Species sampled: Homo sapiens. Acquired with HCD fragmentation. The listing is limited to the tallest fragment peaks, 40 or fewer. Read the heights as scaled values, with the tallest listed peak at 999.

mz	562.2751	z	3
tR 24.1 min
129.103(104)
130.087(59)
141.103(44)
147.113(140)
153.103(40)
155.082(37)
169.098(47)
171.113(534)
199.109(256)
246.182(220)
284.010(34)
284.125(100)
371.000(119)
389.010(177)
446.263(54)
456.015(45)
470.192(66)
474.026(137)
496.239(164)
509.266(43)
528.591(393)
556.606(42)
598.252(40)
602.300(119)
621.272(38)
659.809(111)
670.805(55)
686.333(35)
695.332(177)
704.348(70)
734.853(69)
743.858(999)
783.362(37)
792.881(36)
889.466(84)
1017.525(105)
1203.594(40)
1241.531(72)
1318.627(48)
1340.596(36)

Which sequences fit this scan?
TPPADGEGAGKEEAEVK
Conf.: confident, 99%

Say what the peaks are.
mz,ion
147.113,y1
246.182,y2
446.263,y4
704.348,y6
889.466,y8
1017.525,y10
509.266,y10++
1203.594,y12
602.300,y12++
1318.627,y13
659.809,y13++
695.332,y14++
743.858,y15++
496.239,y15+++
528.591,y16+++
199.109,b2
129.103,y1-H2O
130.087,y1-NH3
686.333,y6-H2O
734.853,y15-H2O++
171.113,a2
141.103,internal PA-CO
169.098,internal PA
284.125,internal PAD
470.192,internal PADGE